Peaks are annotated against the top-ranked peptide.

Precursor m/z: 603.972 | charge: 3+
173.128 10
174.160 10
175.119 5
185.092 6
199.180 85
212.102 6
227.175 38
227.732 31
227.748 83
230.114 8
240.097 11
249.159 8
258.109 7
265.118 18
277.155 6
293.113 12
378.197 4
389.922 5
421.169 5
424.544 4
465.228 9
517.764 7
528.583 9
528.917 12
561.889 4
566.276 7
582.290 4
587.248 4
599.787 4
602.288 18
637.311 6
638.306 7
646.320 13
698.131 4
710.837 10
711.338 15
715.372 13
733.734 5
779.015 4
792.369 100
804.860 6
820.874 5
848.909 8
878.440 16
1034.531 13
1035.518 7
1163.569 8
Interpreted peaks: y14 2+ at 792.369 | a2 at 199.180 | b2 at 227.175 | int YE-CO at 265.118 | y6 at 602.288 | y8 at 878.440 | y13 2+ isotope at 711.338 | y10 at 1034.531 | y12 2+ at 646.320 | y7 at 715.372 | y14 3+ isotope at 528.917 | int YE at 293.113 | int EQ-H2O at 240.097 | y13 2+ at 710.837 | y14 3+ at 528.583 | y5 at 465.228 | int IY-CO at 249.159 | y15 2+ at 848.909 | y11 at 1163.569 | int EQ-CO at 230.114 | y15 3+ at 566.276 | y10 2+ at 517.764 | int EQ at 258.109 | int IY at 277.155 | y12-H2O 2+ at 637.311 | int YEQ at 421.169 | y4 at 378.197 | y11 2+ at 582.290
Match: IIYEQEGVYIHSSSGK (firm, 99%)
Modifications: none; Elemental formula: C81H124N20O27; Theoretical neutral mass: 1808.8945 Da; Share of listed intensity explained: 69%; Cleavages seen: 11 of 15

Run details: Enzyme: trypsin. The data were collected using HCD fragmentation.